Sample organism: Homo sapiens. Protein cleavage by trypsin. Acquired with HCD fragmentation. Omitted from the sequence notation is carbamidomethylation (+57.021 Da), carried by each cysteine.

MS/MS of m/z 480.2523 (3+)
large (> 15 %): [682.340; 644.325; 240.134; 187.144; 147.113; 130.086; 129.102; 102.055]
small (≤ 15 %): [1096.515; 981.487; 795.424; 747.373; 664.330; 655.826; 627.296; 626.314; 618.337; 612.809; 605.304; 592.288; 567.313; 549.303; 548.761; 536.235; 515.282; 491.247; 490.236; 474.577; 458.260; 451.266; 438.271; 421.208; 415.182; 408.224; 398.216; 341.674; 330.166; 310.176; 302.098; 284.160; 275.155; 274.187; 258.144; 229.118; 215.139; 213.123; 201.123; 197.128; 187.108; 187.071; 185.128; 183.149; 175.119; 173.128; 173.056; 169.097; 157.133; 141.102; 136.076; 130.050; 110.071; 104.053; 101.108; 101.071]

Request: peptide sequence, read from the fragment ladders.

Taking the precursor at m/z 480.2523 with its charge of 3+, we get a neutral mass of 1437.735 Da.

Stepping through the y ions from the C-terminus, beginning from water plus a proton (19.018):
y1 147.113: +128.095 = K
y2 310.176: +163.063 = Y
y3 438.271: +128.095 = K
y4 567.313: +129.042 = E
y5 682.340: +115.027 = D
y6 795.424: +113.084 = L/I
y ion 981.487: +186.063 = possibly W, or A + D, or E + G (order not shown)
y ion 1096.515: +115.028 = D
Taking the last y ion from MH+ leaves 342.23 = an unresolved gap

b ions in order from the N-terminus, measured from a proton (1.007):
b ion 458.260: +457.253 = an unresolved gap
b ion 515.282: +57.022 = G
b ion 644.325: +129.043 = E

These steps get as far as [342.23]DGELDEKYK, leaving the gaps open. L = Leu or Ile.

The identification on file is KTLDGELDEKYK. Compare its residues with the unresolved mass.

KTL weighs 342.227, for the gap of 342.23.
Calculated mass 1437.735 Da; observed 1437.735 Da.

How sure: 99%
Peak annotations: 129.102 is y1-H2O | 187.144 is int(TL-CO) | 682.340 is y5 | 102.055 is imm(E) | 147.113 is y1 | 644.325 is b6 | 130.086 is y1-NH3 | 310.176 is y2 | 275.155 is y4-H2O++ | 136.076 is imm(Y) | 567.313 is y4 | 795.424 is y6 | 215.139 is int(TL) | 1096.515 is y9 | 438.271 is y3 | 229.118 is int(LD) | 398.216 is y6++ | 515.282 is b5 | 201.123 is int(LD-CO) | 474.577 is p-NH3+++ | 302.098 is int(DGE) | 655.826 is y11++ | 626.314 is b6-H2O | 627.296 is b6-NH3 | 187.071 is int(GE) | 981.487 is y8 | 341.674 is y5++ | 536.235 is int(DEKY) | 458.260 is b4 | 415.182 is int(LDGE) | 548.761 is y9++ | 197.128 is int(TL-H2O) | 284.160 is y4++ | 258.144 is b5++ | 549.303 is y4-H2O | 605.304 is y10++ | 664.330 is y5-H2O | 213.123 is b2-NH3 | 491.247 is y8++ | 101.108 is a1 | 173.056 is int(DG) | 421.208 is int(EKY) | 330.166 is int(TLD)